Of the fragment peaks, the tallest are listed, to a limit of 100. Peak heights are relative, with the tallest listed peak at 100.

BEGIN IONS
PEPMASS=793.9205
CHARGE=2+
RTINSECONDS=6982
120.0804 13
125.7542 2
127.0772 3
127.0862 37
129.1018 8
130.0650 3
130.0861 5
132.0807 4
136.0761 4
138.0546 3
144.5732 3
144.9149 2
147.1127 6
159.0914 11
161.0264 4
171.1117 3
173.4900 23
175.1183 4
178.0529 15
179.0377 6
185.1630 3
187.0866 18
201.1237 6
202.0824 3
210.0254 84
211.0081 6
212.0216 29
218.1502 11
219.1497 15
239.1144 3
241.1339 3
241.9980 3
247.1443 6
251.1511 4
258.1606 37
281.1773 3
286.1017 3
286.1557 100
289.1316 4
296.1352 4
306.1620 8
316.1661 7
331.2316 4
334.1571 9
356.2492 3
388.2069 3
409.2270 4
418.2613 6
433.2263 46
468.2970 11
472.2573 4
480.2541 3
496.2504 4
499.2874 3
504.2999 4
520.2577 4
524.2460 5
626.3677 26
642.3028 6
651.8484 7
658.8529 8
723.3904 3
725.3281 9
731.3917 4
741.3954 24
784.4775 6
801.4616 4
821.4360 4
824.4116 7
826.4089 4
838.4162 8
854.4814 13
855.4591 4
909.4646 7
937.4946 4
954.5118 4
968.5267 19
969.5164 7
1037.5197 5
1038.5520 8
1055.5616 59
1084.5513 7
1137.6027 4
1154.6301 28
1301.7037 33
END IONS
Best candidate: VWFVSNIDGTHIAK (confidence 0.99)
Elemental formula: C74H111N19O20
Calculated mass: 1585.8253 Da
Mass error: +0.7 ppm
Intensity explained: 55%
What each peak is:
mz,ion
120.0804,immonium F
129.1018,y_1-H2O
130.0861,y_1-NH3
147.1127,y_1
159.0914,immonium W
201.1237,y_2-NH3
202.0824,internal SN
218.1502,y_2
219.1497,internal FV-CO
239.1144,internal TH
247.1443,internal FV
251.1511,internal HI
258.1606,a_2
286.1557,b_2
296.1352,internal GTH
306.1620,internal WF-CO
331.2316,y_3
334.1571,internal WF
433.2263,b_3
468.2970,y_4
520.2577,internal WFVS
626.3677,y_6
723.3904,y_7-H2O
741.3954,y_7
854.4814,y_8
968.5267,y_9
1055.5616,y_10
1137.6027,y_11-NH3
1154.6301,y_11
1301.7037,y_12

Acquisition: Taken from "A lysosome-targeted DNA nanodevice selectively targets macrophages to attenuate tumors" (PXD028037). This one is from Mus musculus. Protease used: trypsin. Instrument used: Orbitrap Fusion Lumos. Fragmentation used: HCD.